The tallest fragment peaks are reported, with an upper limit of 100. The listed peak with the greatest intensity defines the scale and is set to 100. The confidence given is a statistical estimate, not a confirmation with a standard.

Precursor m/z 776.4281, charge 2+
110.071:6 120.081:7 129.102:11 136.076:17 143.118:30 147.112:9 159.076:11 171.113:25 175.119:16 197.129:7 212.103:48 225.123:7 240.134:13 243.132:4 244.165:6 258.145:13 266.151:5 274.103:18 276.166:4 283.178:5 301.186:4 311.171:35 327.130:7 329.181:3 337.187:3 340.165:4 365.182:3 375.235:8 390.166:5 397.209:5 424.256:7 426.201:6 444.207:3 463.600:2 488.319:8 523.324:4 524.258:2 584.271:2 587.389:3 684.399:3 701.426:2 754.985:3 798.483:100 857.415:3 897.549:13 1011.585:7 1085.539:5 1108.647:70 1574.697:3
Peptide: AVSADPNVPNVIVTR
Confidence: confident, 99%
Other candidates: none in contention
Molecular formula: C67H114N20O22; Calculated mass: 1550.8417 Da; Matched intensity: 80%; Cleavages seen: 13 of 14; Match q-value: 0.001; Source protein: Rho GDP-dissociation inhibitor 1 (Arhgdia, Q99PT1); Peptide ends: one end was not made by the enzyme
Peak identities:
a2	143.12
int(SA)	159.08
b2	171.11
y1	175.12
int(VP)	197.13
int(PN)	212.10
b3-H2O	240.13
b3	258.15
int(SAD)	274.10
y2	276.17
a4	301.19
b4-H2O	311.17
int(DPN)	327.13
b4	329.18
y3	375.24
int(PNVI)	424.26
b5-H2O	426.20
b5	444.21
y4	488.32
int(PNVIV)	523.32
y5	587.39
y6-NH3	684.40
y6	701.43
y7	798.48
y8	897.55
y9	1011.59
y10	1108.65

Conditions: Species sampled: Mus musculus. Digestion of the proteins employed trypsin. Instrument for these spectra: Q Exactive HF.